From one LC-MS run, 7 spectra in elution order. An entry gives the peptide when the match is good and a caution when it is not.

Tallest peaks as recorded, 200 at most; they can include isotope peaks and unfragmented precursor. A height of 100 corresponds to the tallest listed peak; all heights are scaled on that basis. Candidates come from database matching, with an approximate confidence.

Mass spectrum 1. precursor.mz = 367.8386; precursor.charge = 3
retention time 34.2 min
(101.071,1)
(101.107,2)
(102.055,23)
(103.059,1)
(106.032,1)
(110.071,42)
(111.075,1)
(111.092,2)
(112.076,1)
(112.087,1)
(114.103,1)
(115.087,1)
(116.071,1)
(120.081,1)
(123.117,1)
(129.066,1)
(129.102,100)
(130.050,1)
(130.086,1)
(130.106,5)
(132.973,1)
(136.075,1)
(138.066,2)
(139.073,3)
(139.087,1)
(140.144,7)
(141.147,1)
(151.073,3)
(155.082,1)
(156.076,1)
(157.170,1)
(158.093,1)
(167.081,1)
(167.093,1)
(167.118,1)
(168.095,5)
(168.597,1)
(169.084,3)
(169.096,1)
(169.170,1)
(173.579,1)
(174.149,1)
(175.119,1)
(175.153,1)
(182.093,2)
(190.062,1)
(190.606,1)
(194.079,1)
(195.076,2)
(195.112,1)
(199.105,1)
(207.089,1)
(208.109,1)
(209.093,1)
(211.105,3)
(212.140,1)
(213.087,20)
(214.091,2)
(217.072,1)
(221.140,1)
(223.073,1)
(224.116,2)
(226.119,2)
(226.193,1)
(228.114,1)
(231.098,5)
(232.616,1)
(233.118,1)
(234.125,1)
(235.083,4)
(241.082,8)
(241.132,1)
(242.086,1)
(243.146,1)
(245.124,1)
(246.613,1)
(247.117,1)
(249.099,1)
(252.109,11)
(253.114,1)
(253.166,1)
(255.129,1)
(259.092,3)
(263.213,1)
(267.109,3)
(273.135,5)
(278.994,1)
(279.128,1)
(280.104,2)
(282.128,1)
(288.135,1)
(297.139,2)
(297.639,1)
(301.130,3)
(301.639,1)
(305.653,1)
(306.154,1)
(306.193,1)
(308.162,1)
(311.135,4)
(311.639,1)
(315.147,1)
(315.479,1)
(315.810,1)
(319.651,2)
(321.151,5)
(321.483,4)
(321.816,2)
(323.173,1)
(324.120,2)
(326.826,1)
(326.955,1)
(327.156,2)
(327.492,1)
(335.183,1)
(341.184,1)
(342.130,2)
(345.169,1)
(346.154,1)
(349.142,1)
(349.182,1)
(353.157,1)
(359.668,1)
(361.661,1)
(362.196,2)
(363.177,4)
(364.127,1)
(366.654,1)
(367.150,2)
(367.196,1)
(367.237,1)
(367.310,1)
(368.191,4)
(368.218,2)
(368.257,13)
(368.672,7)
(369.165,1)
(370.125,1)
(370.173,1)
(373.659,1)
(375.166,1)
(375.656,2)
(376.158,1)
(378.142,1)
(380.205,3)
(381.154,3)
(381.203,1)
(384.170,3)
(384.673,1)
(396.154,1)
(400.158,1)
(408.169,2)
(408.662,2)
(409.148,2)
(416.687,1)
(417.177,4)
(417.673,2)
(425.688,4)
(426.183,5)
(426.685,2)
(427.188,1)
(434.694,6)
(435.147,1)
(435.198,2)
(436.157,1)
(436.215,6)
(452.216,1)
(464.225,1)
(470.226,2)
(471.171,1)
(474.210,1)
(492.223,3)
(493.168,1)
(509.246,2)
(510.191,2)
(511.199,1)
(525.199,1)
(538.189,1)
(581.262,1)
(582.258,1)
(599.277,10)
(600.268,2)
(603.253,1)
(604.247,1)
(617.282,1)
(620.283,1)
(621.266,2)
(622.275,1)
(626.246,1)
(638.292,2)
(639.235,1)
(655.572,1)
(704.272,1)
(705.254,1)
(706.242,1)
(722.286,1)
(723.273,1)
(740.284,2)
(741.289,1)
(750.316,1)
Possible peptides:
- KNHEEEM[Carbamidomethyl]K - 60%
Assignments: a_1 = 101.107 | immonium E = 102.055 | immonium E+i = 103.059 | immonium H = 110.071 | immonium H+i = 111.075 | y_1-H2O = 129.102 | y_1-NH3 = 130.086 | y_1-H2O+i = 130.106 | y_2^2 = 168.095 | y_2^2+i = 168.597 | b_3-NH3^2 = 182.093 | b_3^2 = 190.606 | b_2-NH3 = 226.119 | y_3^2 = 232.616 | y_3^2+i = 233.118 | b_2 = 243.146 | b_4-NH3^2 = 246.613 | b_4-NH3^2+i = 247.117 | b_4^2 = 255.129 | y_4-H2O^2 = 288.135 | y_4^2 = 297.139 | y_4^2+i = 297.639 | b_5-NH3^2 = 311.135 | b_5-NH3^2+i = 311.639 | b_5^2 = 319.651 | y_5^2 = 361.661 | b_3-H2O = 362.196 | b_3-NH3 = 363.177 | b_6-H2O^2 = 375.166 | b_6-NH3^2 = 375.656 | b_6-NH3^2+i = 376.158 | int. HEE-H2O = 378.142 | b_3 = 380.205 | int. NHE = 381.154 | b_6^2 = 384.170 | b_6^2+i = 384.673 | int. HEE = 396.154 | y_3 = 464.225 | b_4-NH3 = 492.223 | b_4 = 509.246 | int. HEEE = 525.199 | b_5-H2O = 620.283 | b_5-NH3 = 621.266 | b_5 = 638.292 | b_6-NH3 = 750.316

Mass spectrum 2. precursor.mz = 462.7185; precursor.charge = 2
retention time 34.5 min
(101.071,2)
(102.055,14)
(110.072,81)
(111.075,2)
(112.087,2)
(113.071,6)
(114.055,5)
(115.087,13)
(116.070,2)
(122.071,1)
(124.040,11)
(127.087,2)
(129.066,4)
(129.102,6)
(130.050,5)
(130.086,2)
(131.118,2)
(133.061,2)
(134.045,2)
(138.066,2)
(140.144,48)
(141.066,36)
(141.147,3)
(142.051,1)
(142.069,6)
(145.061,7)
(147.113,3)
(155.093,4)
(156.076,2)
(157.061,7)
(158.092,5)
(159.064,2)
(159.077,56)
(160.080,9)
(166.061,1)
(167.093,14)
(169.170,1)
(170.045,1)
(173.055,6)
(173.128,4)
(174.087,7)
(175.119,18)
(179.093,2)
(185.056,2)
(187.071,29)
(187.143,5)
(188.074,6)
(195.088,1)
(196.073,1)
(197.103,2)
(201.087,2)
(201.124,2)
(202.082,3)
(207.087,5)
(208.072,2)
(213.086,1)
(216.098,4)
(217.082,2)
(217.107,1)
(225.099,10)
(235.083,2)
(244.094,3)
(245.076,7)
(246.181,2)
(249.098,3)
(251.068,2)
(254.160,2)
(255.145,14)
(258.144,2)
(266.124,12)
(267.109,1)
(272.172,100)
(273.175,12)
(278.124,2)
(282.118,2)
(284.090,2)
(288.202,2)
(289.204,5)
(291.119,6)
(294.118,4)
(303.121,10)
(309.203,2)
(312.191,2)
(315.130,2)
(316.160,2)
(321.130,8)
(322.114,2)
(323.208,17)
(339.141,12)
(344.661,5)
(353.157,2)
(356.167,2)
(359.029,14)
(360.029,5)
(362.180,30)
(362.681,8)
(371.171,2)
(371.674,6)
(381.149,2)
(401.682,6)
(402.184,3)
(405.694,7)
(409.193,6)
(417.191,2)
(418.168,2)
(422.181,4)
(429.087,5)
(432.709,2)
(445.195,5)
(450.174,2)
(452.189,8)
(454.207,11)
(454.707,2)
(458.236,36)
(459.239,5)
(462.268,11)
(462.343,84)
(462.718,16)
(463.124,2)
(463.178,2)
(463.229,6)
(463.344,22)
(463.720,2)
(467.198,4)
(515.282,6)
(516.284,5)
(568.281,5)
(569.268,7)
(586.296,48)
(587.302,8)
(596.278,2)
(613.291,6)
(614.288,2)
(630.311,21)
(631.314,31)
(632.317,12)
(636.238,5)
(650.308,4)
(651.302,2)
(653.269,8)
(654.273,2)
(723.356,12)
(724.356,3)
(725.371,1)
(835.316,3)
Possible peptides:
- NSHQGEPR - 99%
Elemental formula: C36H57N15O14; Precursor error: +1.6 ppm
Assignments: immonium Q = 101.071 | immonium E = 102.055 | immonium H = 110.072 | immonium H+i = 111.075 | immonium R-NH3 = 112.087 | y_1-NH3 = 158.092 | int. GE-CO = 159.077 | int. GE-CO+i = 160.080 | a_2 = 174.087 | y_1 = 175.119 | b_2-NH3 = 185.056 | int. GE = 187.071 | int. GE+i = 188.074 | b_2 = 202.082 | b_4-H2O^2 = 225.099 | y_2-H2O = 254.160 | y_2-NH3 = 255.145 | int. HQ = 266.124 | y_2 = 272.172 | y_2+i = 273.175 | int. QGE = 315.130 | b_3-H2O = 321.130 | b_3-NH3 = 322.114 | b_3 = 339.141 | int. SHQ = 353.157 | y_6^2 = 362.180 | y_6^2+i = 362.681 | y_7^2 = 405.694 | b_4-NH3 = 450.174 | int. HQGE = 452.189 | p-NH3^2 = 454.207 | p-NH3^2+i = 454.707 | y_4 = 458.236 | y_4+i = 459.239 | p^2 = 462.718 | b_4 = 467.198 | y_5-H2O = 568.281 | y_5-NH3 = 569.268 | y_5 = 586.296 | y_5+i = 587.302 | b_6-NH3 = 636.238 | b_6 = 653.269 | b_6+i = 654.273 | y_6 = 723.356 | y_6+i = 724.356

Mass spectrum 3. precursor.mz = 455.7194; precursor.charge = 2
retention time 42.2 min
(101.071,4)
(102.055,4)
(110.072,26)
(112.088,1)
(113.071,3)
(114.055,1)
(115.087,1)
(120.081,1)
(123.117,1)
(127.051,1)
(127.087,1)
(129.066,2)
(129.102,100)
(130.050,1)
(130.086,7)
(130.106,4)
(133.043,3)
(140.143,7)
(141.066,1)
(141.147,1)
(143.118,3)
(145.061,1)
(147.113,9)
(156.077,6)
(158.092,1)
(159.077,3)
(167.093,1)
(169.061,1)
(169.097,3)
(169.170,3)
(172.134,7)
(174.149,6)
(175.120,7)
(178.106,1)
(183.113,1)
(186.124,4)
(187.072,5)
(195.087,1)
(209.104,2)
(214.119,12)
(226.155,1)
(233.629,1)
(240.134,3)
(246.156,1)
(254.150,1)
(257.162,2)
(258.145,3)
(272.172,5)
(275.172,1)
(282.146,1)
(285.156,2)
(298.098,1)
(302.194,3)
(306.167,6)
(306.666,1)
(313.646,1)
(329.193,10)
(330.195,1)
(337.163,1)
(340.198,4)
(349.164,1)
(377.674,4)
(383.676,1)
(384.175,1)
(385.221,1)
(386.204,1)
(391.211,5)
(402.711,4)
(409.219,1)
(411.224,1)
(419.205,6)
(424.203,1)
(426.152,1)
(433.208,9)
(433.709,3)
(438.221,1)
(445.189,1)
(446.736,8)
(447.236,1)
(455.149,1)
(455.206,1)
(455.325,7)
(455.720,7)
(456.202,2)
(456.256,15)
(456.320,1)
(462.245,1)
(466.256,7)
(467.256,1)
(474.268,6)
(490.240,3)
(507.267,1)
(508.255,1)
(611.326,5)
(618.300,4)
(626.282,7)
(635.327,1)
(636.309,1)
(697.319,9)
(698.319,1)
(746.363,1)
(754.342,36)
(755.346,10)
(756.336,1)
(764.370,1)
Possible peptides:
- [Carbamidomethyl]-VGAC[Carbamidomethyl]HGPR - 85%
Elemental formula: C36H59N15O11S; Precursor error: +0.4 ppm
Assignments: int. GA-CO = 101.071 | immonium H = 110.072 | immonium R-NH3 = 112.088 | int. GA = 129.066 | a_1 = 129.102 | a_1+i = 130.106 | immonium C(cam) = 133.043 | y_1-NH3 = 158.092 | int. HG-CO = 167.093 | y_1 = 175.120 | a_2 = 186.124 | int. HG = 195.087 | b_2 = 214.119 | y_4^2 = 233.629 | a_3 = 257.162 | y_2 = 272.172 | b_3 = 285.156 | int. C[Carbamidomethyl]H = 298.098 | y_5^2 = 313.646 | y_3 = 329.193 | y_3+i = 330.195 | y_6^2 = 349.164 | y_7^2 = 377.674 | int. GAC[Carbamidomethyl]H = 426.152 | b_4 = 445.189 | p^2 = 455.720 | y_4 = 466.256 | y_4+i = 467.256 | y_5 = 626.282 | y_6 = 697.319 | y_6+i = 698.319 | y_7 = 754.342 | y_7+i = 755.346

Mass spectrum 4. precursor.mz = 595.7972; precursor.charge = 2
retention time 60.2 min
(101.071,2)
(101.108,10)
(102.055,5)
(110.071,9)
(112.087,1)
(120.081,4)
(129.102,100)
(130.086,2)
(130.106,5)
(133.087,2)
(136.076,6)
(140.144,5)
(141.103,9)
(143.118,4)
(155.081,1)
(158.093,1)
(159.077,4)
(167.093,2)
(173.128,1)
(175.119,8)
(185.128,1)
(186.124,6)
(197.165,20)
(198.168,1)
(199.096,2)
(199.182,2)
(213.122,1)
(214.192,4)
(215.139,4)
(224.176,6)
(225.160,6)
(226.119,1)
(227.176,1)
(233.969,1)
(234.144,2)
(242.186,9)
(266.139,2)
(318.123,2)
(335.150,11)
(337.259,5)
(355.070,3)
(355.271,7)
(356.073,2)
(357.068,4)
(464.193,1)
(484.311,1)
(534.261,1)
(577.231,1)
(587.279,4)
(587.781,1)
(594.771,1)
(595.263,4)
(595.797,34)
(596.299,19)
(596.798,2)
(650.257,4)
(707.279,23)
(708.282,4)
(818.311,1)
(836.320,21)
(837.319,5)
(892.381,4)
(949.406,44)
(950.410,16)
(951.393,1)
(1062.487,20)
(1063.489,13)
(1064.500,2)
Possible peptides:
- KLLEGE[Carbamidomethyl]EC[Carbamidomethyl]R - 70%
Assignments: a_1 = 101.108 | immonium E = 102.055 | immonium R-NH3 = 112.087 | y_1-NH3 = 158.093 | y_1 = 175.119 | int. LL-CO = 199.182 | a_2 = 214.192 | b_2-H2O = 224.176 | b_2-NH3 = 225.160 | int. LL = 227.176 | b_4-NH3^2 = 234.144 | b_2 = 242.186 | y_2-NH3 = 318.123 | y_2 = 335.150 | b_3-H2O = 337.259 | b_3 = 355.271 | y_3 = 464.193 | b_4 = 484.311 | p-NH3^2 = 587.279 | p-NH3^2+i = 587.781 | p^2 = 595.797 | p^2+i = 596.299 | p^2+2i = 596.798 | y_4 = 650.257 | y_5 = 707.279 | y_5+i = 708.282 | y_6-H2O = 818.311 | y_6 = 836.320 | y_6+i = 837.319 | y_7 = 949.406 | y_7+i = 950.410 | y_8 = 1062.487 | y_8+i = 1063.489 | y_8+2i = 1064.500

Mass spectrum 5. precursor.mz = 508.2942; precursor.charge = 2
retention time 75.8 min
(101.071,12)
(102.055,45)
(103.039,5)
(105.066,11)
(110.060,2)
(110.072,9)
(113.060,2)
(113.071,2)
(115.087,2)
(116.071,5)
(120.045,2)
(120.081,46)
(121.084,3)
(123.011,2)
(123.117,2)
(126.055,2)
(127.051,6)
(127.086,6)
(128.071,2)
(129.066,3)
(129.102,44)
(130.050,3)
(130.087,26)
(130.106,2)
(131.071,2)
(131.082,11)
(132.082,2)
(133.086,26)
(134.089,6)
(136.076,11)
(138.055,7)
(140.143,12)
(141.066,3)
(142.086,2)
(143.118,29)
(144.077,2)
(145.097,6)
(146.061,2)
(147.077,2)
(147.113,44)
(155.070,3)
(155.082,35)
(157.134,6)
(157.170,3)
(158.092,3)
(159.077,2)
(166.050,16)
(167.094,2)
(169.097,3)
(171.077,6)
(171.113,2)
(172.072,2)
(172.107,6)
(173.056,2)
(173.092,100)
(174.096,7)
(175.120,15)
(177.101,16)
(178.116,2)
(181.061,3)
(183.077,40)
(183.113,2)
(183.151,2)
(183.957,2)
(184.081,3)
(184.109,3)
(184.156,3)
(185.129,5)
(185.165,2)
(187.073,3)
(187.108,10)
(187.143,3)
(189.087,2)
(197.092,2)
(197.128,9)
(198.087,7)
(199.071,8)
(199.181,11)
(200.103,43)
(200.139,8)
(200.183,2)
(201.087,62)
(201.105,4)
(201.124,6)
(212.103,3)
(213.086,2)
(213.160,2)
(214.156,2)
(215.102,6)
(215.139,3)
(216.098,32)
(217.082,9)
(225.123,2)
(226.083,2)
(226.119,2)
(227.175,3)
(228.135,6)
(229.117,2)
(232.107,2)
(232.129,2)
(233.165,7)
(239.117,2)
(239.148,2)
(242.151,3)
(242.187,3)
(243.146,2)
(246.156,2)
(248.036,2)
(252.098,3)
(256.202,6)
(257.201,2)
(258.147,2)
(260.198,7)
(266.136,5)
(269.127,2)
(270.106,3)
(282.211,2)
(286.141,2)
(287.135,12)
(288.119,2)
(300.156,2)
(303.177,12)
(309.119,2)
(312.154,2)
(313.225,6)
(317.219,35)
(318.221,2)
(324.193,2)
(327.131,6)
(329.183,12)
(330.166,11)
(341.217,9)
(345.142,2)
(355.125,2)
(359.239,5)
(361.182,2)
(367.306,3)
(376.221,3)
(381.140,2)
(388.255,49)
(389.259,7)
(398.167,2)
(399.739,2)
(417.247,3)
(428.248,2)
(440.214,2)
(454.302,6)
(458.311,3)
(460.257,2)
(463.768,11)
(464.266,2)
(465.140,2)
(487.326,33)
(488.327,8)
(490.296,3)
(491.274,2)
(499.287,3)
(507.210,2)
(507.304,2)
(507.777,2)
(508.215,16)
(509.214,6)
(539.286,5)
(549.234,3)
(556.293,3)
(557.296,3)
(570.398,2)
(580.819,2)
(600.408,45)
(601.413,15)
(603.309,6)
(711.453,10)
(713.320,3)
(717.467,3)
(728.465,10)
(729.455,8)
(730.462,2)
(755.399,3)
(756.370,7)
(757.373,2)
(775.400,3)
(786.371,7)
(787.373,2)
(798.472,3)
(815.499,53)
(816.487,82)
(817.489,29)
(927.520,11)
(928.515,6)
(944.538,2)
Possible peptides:
- AQSQ[Deamidated]LVAGIK - 98%
Elemental formula: C44H78N12O15; Precursor error: +2.8 ppm
Assignments: immonium Q = 101.071 | y_1-H2O = 129.102 | y_1-NH3 = 130.087 | y_1-H2O+i = 130.106 | y_1 = 147.113 | a_2 = 172.107 | b_2-NH3 = 183.077 | b_2 = 200.103 | int. VAG = 228.135 | int. AGI = 242.151 | y_2-H2O = 242.187 | y_2 = 260.198 | b_3-H2O = 269.127 | b_3-NH3 = 270.106 | b_3 = 287.135 | int. SQ[Deamidated]L-H2O = 312.154 | y_3 = 317.219 | y_3+i = 318.221 | int. QSQ[Deamidated]-H2O = 327.131 | int. SQ[Deamidated]L = 330.166 | int. LVAG = 341.217 | int. QSQ[Deamidated] = 345.142 | y_4 = 388.255 | y_4+i = 389.259 | b_4-H2O = 398.167 | y_8-H2O^2 = 399.739 | y_9-H2O^2 = 463.768 | y_9-H2O^2+i = 464.266 | y_5 = 487.326 | y_5+i = 488.327 | p-H2O^2 = 499.287 | y_6 = 600.408 | y_6+i = 601.413 | y_7 = 729.455 | y_7+i = 730.462 | y_8-H2O = 798.472 | y_8 = 816.487 | y_8+i = 817.489 | y_9-NH3 = 927.520 | y_9-NH3+i = 928.515 | y_9 = 944.538

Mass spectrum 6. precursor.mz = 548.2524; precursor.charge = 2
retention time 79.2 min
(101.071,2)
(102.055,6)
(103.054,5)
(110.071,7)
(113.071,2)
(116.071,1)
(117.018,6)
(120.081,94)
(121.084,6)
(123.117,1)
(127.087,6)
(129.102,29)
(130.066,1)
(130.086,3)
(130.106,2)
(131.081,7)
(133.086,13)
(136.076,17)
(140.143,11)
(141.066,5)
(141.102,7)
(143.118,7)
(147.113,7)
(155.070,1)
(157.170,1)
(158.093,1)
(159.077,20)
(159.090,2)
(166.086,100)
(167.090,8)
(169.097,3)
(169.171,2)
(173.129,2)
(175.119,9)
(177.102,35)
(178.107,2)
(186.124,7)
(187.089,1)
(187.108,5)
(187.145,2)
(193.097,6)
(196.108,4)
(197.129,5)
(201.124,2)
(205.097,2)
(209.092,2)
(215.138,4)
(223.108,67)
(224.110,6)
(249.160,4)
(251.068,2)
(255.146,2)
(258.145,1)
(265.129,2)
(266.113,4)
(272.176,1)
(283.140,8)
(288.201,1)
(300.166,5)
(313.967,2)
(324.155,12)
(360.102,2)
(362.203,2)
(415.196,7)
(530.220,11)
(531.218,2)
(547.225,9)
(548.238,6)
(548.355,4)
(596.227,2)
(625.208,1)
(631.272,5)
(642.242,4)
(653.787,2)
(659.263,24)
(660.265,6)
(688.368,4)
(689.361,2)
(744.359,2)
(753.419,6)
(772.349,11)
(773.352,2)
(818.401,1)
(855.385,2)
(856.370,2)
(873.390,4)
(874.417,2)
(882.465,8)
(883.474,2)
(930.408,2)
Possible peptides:
- [Carbamidomethyl]-NKDDELTGF - 55%
- NK[Carbamidomethyl]DDELTGF - 15%
Localization is not certain.
Assignments (best match): immonium E = 102.055 | immonium F = 120.081 | immonium F+i = 121.084 | int. TG-CO = 131.081 | int. TG-H2O = 141.066 | int. TG = 159.077 | y_1 = 166.086 | y_1+i = 167.090 | int. LT-CO = 187.145 | int. LT-H2O = 197.129 | y_2-H2O = 205.097 | int. LT = 215.138 | y_2 = 223.108 | y_2+i = 224.110 | b_2-NH3 = 283.140 | b_2 = 300.166 | y_3 = 324.155 | int. DDE = 360.102 | b_3 = 415.196 | b_4 = 530.220 | b_4+i = 531.218 | a_5 = 631.272 | b_5-NH3 = 642.242 | b_5 = 659.263 | b_5+i = 660.265 | b_6 = 772.349 | b_6+i = 773.352 | b_7-H2O = 855.385 | b_7-NH3 = 856.370 | b_7 = 873.390 | b_8 = 930.408

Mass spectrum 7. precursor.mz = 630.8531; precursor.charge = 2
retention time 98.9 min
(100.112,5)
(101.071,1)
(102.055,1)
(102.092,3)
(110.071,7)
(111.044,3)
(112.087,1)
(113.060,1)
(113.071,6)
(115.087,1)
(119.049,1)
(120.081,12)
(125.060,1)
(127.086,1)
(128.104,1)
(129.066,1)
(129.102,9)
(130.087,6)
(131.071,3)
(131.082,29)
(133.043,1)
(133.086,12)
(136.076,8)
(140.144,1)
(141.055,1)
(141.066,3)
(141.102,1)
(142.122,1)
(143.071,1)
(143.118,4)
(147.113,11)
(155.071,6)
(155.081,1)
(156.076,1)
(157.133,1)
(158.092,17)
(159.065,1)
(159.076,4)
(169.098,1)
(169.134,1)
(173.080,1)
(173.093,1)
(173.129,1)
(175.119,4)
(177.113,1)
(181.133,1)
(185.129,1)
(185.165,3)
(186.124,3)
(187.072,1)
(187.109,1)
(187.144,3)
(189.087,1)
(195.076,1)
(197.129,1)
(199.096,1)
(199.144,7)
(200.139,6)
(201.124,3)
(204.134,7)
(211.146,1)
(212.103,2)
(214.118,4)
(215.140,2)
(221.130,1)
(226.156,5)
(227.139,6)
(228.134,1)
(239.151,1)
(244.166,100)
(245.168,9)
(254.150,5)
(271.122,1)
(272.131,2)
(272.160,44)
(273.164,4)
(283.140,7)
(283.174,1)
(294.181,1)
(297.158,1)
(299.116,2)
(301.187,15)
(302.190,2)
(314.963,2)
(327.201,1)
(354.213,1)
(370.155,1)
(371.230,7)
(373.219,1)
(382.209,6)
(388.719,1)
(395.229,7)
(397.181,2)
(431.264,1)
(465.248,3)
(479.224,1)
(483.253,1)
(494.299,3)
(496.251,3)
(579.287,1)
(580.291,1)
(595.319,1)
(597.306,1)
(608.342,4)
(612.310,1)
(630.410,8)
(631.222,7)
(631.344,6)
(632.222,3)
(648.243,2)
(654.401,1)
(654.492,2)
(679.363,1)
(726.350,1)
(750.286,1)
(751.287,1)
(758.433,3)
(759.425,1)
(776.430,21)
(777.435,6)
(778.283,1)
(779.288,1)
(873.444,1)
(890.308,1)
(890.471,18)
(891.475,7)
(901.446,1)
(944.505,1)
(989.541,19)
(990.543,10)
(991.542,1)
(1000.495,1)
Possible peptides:
- [Carbamidomethyl]-TLVNPANVTFK - 85%
Elemental formula: C57H93N15O17; Precursor error: +3.4 ppm
Assignments: immonium F = 120.081 | y_1-H2O = 129.102 | y_1-NH3 = 130.087 | a_1 = 131.082 | int. PA-CO = 141.102 | y_1 = 147.113 | b_1 = 159.076 | int. PA = 169.098 | int. VT-CO = 173.129 | int. VN-CO = 186.124 | int. VT = 201.124 | int. NP = 212.103 | int. VN = 214.118 | a_2 = 244.166 | a_2+i = 245.168 | b_2-H2O = 254.150 | b_2 = 272.160 | b_2+i = 273.164 | int. NPA = 283.140 | y_2 = 294.181 | int. LVN = 327.201 | b_3 = 371.230 | int. VNPA = 382.209 | y_7^2 = 388.719 | y_3 = 395.229 | int. NPAN = 397.181 | int. PANVT = 483.253 | y_4 = 494.299 | y_5 = 608.342 | y_7 = 776.430 | y_7+i = 777.435 | y_8-NH3 = 873.444 | y_8 = 890.471 | y_8+i = 891.475 | y_9 = 989.541 | y_9+i = 990.543 | y_9+2i = 991.542

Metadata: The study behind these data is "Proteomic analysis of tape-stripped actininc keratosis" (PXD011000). This one is from Homo sapiens. The peptides result from digestion with trypsin. Instrument: Q Exactive; fragmentation: HCD.